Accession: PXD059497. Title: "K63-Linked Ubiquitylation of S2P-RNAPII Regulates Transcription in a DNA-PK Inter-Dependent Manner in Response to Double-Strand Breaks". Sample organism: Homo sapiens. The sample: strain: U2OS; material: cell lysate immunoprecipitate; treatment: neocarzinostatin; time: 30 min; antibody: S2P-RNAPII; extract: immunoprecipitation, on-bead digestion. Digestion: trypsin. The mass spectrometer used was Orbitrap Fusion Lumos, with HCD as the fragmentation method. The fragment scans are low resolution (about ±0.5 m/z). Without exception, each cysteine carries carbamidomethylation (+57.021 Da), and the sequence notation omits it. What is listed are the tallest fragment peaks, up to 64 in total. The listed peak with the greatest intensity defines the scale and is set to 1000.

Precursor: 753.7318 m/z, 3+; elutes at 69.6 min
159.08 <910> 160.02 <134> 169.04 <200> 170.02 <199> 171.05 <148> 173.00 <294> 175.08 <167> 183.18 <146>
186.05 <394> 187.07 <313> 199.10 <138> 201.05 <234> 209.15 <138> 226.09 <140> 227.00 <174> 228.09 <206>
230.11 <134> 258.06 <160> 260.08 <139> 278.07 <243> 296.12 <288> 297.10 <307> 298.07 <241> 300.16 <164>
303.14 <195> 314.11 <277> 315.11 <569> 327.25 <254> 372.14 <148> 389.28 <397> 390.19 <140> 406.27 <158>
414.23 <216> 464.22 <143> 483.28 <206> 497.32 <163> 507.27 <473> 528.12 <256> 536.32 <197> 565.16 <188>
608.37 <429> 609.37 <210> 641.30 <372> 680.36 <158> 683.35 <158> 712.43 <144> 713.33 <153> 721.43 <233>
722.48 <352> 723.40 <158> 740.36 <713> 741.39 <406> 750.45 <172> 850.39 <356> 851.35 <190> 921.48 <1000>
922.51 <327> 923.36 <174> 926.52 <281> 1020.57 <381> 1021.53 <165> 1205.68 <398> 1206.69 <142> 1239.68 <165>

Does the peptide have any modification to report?
No reportable modification.

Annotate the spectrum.
y2 +MK: 278.07
y3 +Q: 406.27
y4 +T: 507.27
y5 +T: 608.37
y6 +L: 721.43
y7 +E: 850.39
y8 +A: 921.48
y9 +V: 1020.57
y11 +GQ: 1205.68
b4: 414.23
b7 +GGL: 641.30
b8 +V: 740.36
b9 +W: 926.52
b12 +QGQ: 1239.68
y2-H2O: 260.08
b2-H2O: 226.09
b8-H2O: 722.48
a8: 712.43
b10 2+ or b6: 528.12
Imm-W: 159.08
y5 M+1: 609.37
b8-H2O M+1: 723.40
b8 M+1: 741.39
y7 M+1: 851.35
y8 M+1: 922.51
y9 M+1: 1021.53
y11 M+1: 1206.69

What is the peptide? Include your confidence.
#1 DKGLGGLVWQGQVAELTTQMK, probability 0.99

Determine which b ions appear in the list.
b4, b7, b8, b9 and b12.